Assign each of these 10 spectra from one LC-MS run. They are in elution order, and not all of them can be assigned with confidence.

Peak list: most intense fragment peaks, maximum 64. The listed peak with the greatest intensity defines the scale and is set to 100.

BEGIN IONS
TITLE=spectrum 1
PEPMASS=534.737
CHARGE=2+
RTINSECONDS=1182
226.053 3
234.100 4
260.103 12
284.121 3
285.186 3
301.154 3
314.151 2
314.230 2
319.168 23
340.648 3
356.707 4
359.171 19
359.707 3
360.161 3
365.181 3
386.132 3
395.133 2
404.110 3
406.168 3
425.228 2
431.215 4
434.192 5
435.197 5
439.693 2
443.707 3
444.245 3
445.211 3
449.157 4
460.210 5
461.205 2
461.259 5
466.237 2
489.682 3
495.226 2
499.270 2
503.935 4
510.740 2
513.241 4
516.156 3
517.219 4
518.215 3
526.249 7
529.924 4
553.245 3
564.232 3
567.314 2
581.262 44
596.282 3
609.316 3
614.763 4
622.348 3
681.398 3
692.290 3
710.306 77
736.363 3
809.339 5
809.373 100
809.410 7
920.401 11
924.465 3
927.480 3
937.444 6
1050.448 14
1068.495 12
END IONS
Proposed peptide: MQVEFDGSR
Est. probability: 99%
Fragment assignments: 319.168 = y3; 434.192 = y4; 581.262 = y5; 710.306 = y6; 809.373 = y7; 937.444 = y8; 260.103 = b2; 359.171 = b3; 301.154 = y3-18; 564.232 = y5-17; 692.290 = y6-18; 920.401 = y8-17; 460.210 = y8-18(2+)

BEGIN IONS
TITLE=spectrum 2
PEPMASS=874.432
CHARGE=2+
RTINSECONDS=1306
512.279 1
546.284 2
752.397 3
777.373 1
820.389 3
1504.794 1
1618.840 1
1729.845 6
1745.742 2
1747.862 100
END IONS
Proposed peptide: EDVKDASVTASVVENGK
Est. probability: 60%
Fragment assignments: 546.284 = y5; 752.397 = y15(2+); 1618.840 = y16; 1747.862 = precursor

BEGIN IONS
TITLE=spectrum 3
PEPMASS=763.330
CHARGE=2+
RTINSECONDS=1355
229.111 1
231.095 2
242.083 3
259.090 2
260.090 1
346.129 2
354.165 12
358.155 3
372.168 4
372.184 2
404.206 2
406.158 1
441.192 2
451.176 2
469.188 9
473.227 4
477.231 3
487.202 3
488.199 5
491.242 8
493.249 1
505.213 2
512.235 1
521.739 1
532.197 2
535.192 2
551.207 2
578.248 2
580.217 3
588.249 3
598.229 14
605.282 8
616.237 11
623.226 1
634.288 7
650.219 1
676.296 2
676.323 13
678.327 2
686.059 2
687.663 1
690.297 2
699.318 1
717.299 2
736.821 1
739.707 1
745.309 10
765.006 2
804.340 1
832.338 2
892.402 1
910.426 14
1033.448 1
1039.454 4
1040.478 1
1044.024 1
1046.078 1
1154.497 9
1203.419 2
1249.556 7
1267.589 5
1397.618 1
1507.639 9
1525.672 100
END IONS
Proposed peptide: EELDEFSANSQQ[+0.9840]K
Est. probability: 55%
Runners-up: EELDEFSANSQ[+0.9840]QK (prob. 45%)
Fragment assignments, taking the likeliest candidate: 404.206 = y3; 491.242 = y4; 605.282 = y5; 676.323 = y6; 910.426 = y8; 1039.454 = y9; 1154.497 = y10; 1267.589 = y11; 634.288 = y11(2+); 259.090 = b2; 372.184 = b3; 487.202 = b4; 616.237 = b5; 473.227 = y4-18; 588.249 = y5-17; 892.402 = y8-18; 1249.556 = y11-18; 690.297 = y12-17(2+); 354.165 = b3-18; 469.188 = b4-18; 598.229 = b5-18; 745.309 = b6-18; 832.338 = b7-18; 231.095 = a2

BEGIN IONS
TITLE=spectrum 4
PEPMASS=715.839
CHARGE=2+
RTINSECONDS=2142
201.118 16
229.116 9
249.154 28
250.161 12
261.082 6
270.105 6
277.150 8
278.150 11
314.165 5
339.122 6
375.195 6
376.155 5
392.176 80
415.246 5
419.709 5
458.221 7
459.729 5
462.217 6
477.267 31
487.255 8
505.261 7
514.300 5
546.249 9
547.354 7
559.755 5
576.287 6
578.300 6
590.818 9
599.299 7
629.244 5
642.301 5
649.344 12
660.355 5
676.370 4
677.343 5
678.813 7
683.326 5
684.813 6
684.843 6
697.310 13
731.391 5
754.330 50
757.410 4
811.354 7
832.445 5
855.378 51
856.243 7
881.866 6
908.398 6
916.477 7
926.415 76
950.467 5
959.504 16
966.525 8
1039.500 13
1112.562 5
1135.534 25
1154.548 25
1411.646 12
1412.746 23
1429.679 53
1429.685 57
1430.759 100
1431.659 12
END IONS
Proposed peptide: YIDIATGE[+14.0157]YESR
Est. probability: 40%
Runners-up: YIDIATGEYE[+14.0157]SR (prob. 40%)
Fragment assignments, taking the likeliest candidate: 697.310 = y5; 754.330 = y6; 855.378 = y7; 926.415 = y8; 1039.500 = y9; 277.150 = b2; 392.176 = b3; 505.261 = b4; 677.343 = b6; 908.398 = y8-18; 487.255 = b4-18; 249.154 = a2; 477.267 = a4

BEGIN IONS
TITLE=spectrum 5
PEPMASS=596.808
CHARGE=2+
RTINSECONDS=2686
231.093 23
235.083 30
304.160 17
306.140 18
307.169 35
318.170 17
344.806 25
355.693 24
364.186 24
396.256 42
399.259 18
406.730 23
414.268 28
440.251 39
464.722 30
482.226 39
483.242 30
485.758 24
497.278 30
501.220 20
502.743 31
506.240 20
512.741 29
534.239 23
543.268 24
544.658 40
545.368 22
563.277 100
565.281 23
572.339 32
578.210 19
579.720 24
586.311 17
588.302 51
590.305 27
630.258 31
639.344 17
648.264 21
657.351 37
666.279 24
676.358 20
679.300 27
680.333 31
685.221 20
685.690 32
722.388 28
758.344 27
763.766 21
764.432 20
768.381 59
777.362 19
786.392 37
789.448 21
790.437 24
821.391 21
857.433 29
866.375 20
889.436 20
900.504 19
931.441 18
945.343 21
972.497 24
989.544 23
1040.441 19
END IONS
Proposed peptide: unknown

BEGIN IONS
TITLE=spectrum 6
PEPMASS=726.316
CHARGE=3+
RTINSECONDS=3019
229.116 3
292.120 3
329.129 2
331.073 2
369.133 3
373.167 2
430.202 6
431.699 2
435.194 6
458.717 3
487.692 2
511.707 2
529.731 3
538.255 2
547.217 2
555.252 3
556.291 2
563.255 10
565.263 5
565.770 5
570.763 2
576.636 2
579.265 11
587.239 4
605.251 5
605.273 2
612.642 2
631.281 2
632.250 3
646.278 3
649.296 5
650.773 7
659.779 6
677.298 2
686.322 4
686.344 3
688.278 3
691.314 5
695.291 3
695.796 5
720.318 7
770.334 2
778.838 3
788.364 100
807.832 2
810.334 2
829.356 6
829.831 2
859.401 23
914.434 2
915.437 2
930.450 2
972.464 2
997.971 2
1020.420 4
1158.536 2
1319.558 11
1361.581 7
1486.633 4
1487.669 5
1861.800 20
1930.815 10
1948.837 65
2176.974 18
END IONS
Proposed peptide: no confident match

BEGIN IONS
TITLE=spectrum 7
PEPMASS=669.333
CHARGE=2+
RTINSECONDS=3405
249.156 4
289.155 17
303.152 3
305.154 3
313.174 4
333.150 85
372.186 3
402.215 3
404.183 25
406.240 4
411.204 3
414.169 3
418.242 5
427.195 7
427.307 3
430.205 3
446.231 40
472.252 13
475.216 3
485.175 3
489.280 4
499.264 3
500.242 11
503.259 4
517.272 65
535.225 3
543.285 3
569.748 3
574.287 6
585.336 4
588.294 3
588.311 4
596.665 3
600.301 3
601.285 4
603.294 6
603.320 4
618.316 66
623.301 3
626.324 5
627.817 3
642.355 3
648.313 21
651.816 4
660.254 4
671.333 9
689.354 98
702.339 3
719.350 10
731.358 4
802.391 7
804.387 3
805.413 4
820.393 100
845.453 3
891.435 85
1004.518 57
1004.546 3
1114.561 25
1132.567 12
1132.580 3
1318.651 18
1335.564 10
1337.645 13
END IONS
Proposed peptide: NAFALMEREQK selected as M+1
Est. probability: 25%
Fragment assignments: 689.354 = y5; 820.393 = y6; 1004.518 = y8; 333.150 = b3; 517.272 = b5; 648.313 = b6; 543.285 = y4-17; 671.333 = y5-18; 802.391 = y6-18; 603.294 = y10-17(2+); 499.264 = b5-18; 500.242 = b5-17; 305.154 = a3; 489.280 = a5

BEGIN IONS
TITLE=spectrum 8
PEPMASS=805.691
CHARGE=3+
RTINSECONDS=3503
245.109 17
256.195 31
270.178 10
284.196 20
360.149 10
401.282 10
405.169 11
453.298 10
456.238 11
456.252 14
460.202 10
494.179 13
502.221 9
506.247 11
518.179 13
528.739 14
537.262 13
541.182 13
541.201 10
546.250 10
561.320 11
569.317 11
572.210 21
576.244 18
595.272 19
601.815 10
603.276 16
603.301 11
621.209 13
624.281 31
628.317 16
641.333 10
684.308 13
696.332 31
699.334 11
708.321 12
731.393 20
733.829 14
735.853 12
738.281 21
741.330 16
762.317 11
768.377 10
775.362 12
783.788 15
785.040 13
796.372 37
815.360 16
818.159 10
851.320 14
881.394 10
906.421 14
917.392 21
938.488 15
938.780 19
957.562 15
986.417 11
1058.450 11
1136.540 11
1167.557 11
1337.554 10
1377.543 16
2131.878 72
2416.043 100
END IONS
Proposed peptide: [+57.0215]-IIGDNTDMYAQAYFDYDSKK
Est. probability: 30%
Fragment assignments: 1136.540 = y9; 815.360 = y13(2+); 2131.878 = y18; 284.196 = b2; 456.252 = b4; 917.392 = b8; 624.281 = y10-17(2+); 741.330 = y12-17(2+)

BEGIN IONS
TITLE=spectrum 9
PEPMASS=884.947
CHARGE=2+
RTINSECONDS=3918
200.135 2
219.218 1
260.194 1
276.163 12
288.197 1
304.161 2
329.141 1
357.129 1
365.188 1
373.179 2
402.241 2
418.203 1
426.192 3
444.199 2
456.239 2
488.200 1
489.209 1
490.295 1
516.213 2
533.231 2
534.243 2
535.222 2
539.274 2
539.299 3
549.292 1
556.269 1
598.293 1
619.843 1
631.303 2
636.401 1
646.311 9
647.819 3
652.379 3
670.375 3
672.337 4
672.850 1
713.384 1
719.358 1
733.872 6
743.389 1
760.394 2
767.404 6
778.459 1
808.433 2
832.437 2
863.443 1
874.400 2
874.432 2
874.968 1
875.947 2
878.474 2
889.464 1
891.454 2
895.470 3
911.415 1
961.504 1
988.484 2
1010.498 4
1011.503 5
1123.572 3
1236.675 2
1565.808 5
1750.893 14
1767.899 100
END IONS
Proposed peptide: [+57.0215]-FVNDLLDQDIHNLR
Est. probability: 70%
Fragment assignments: 288.197 = y2; 402.241 = y3; 539.299 = y4; 652.379 = y5; 767.404 = y6; 895.470 = y7; 1010.498 = y8; 1123.572 = y9; 1236.675 = y10; 304.161 = b2; 418.203 = b3; 533.231 = b4; 646.311 = b5; 874.432 = b7; 516.213 = b4-17; 276.163 = a2; 875.947 = precursor-18(2+); 1011.503 = y8 isotope

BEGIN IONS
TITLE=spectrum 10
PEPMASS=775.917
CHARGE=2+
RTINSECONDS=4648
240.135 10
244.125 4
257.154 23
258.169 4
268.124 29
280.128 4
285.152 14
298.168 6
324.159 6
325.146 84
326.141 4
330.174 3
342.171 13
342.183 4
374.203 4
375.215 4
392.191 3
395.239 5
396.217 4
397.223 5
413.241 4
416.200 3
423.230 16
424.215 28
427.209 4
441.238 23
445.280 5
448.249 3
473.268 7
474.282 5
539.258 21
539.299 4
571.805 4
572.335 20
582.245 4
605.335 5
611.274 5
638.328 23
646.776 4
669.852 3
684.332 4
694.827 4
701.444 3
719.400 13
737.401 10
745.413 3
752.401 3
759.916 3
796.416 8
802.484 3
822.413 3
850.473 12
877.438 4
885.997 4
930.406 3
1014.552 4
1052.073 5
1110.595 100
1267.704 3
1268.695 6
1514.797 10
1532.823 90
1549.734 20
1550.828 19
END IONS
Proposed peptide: [+57.0215]-QVGVPYIVVFMNK
Est. probability: 55%
Fragment assignments: 392.191 = y3; 539.258 = y4; 638.328 = y5; 737.401 = y6; 850.473 = y7; 1110.595 = y9; 605.335 = y10(2+); 285.152 = b2; 342.183 = b3; 441.238 = b4; 244.125 = y2-17; 268.124 = b2-17; 324.159 = b3-18; 325.146 = b3-17; 423.230 = b4-18; 424.215 = b4-17; 684.332 = b6-17; 796.416 = b7-18; 257.154 = a2; 1550.828 = precursor; 374.203 = int. PYI; 473.268 = int. VPYI; 572.335 = int. PYIVV

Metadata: The sample was digested using trypsin.